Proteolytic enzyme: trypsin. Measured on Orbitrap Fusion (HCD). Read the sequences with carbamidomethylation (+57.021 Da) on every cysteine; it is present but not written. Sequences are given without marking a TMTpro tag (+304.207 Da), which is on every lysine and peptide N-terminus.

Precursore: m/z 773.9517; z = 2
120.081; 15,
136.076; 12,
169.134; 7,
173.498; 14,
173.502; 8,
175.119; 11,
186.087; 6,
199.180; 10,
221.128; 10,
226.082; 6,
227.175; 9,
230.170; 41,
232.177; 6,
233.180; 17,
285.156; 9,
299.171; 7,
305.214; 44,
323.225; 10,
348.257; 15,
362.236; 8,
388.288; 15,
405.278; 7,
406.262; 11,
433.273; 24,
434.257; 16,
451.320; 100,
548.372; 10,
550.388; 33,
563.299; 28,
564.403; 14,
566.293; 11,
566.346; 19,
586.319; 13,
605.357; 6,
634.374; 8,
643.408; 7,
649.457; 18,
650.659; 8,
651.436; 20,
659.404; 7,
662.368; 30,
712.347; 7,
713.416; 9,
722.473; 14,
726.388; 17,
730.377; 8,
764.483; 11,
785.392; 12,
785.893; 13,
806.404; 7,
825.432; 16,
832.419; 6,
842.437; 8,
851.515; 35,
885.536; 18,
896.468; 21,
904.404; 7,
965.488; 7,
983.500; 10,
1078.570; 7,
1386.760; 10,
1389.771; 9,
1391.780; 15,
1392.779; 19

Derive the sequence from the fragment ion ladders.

Precursor (2+) at m/z 773.9517: neutral mass 1545.889 Da.

From the C-terminus, the y series, with water plus one proton (19.018) as its origin:
y1 451.320: +432.302 = K(+304.21)
y2 564.403: +113.083 = L/I
y3 651.436: +87.033 = S
y4 722.473: +71.037 = A
y5 885.536: +163.063 = Y
Subtract the last y ion from the whole peptide (MH+): 661.36 = a gap, left open

b series, read from the N-terminus, beginning at a proton (1.007):
b1 434.257: +433.250 = E with the terminal +304.21
b2 563.299: +129.042 = E
b3 662.368: +99.069 = V
b4 825.432: +163.064 = Y
b5 896.468: +71.036 = A
b6 983.500: +87.032 = S
From the last b ion to the whole peptide (MH+ - H2O): 545.39 = a gap, perhaps K(+304.21) + L/I

The sequence assigned to this spectrum is EEVYASLK, and its computed mass is 1545.890 Da. Telling L from I takes more than these masses.

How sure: 0.99
Assignments: y1 at 451.32, y2 at 564.40, y3 at 651.44, y4 at 722.47, y5 at 885.54, b1 at 434.26, b2 at 563.30, b3 at 662.37, b4 at 825.43, b5 at 896.47, b6 at 983.50, b6-H2O at 965.49, b7-H2O at 1078.57, a1 at 406.26, a3 at 634.37, imm(Y) at 136.08, intact tag at 305.21